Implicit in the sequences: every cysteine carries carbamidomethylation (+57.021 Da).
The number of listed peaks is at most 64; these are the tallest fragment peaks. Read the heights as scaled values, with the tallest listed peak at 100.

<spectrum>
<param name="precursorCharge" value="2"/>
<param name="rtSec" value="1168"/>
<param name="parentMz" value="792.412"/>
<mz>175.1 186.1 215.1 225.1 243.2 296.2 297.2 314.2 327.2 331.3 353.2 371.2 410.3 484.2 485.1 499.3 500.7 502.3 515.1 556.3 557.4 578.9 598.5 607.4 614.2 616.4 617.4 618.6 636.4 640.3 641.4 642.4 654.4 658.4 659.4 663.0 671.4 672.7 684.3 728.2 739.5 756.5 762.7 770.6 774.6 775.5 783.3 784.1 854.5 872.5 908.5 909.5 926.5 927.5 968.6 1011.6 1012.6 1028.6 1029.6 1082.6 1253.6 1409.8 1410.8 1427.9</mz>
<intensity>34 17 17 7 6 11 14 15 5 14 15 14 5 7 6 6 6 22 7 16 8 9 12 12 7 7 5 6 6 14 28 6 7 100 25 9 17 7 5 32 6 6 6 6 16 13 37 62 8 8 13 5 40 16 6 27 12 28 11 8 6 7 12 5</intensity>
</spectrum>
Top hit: EIQGKPTGDPTERR 0.99
Modifications: none
Bonds covered: 8 of 13
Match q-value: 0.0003
Protein: NADH dehydrogenase [ubiquinone] 1 alpha subcomplex assembly factor 3 (Tb11.01.1500, Q383V4)
Organism: Trypanosoma brucei
Measured neutral mass: 1582.809 Da
Peak labels: 175.1 (y1), 215.1 (a2), 225.1 (b2-H2O), 243.2 (b2), 314.2 (y2-NH3), 331.3 (y2), 353.2 (b3-H2O), 371.2 (b3), 410.3 (b4-H2O), 556.3 (b5), 557.4 (b5 iso1), 578.9 (y10 2+), 598.5 (y11-H2O 2+), 607.4 (y11 2+), 636.4 (b6-NH3), 640.3 (y5-H2O), 641.4 (y5-NH3), 642.4 (y5-NH3 iso1), 658.4 (y5), 659.4 (y5 iso1), 671.4 (y12 2+), 728.2 (y13 2+), 756.5 (y6-NH3), 783.3 (prec-H2O 2+), 908.5 (b9-H2O), 926.5 (b9), 927.5 (b9 iso1), 1011.6 (y9-NH3), 1012.6 (y9-NH3 iso1), 1028.6 (y9), 1029.6 (y9 iso1), 1253.6 (b12), 1409.8 (b13)

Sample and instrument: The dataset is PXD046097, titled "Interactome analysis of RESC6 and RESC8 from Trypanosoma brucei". Sample origin: Trypanosoma brucei. Biotin labelling (100 µM, 20 min), mitochondrial isolation, streptavidin bead pulldown, SDS-aided on-bead precipitation and trypsin digestion; nano-LC on a 65 cm CSH C18 column, Orbitrap Fusion Lumos, DDA with HCD and ion trap MS2. Recorded for this sample: strain: procyclic form 29-13; material: mitochondrial extract; extract: streptavidin pulldown of biotinylated proteins; genotype: RESC6-TurboID, RESC14 RNAi. Proteolysis was carried out with trypsin. Instrument: Orbitrap Fusion Lumos (fragmentation by HCD). Expect fragment mass errors of up to 0.5 m/z.